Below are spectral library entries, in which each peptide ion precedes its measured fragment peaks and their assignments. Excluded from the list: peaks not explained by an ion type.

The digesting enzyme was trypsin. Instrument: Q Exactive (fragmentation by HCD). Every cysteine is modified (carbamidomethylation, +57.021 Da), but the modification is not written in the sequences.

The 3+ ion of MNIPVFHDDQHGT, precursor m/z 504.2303
229.065 53 b2-NH3
246.091 100 b2
314.149 32 y3
344.198 9 int(PVF)
368.122 22 int(HDD)
400.162 7 int(FHD)
470.188 7 y8-NH3^2
478.697 9 y8^2
481.256 7 int(PVFH)
496.182 20 int(HDDQ)
515.191 8 int(FHDD)
557.232 10 y5
596.284 8 int(PVFHD)
672.257 30 y6
711.312 23 int(PVFHDD)
809.319 29 y7
938.370 7 y8-H2O
956.379 30 y8
1152.513 11 y10
Confidence: almost certain

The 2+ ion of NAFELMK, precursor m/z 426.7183
186.088 18 b2
260.143 14 y2-H2O
278.153 100 y2
316.129 5 b3-NH3
348.155 23 int(AFE)
372.191 2 int(FEL-H2O)
390.203 50 int(FEL)
391.239 54 y3
461.239 4 int(AFEL)
502.270 47 y4-H2O
520.280 58 y4
667.346 34 y5
738.389 14 y6
Confidence: almost certain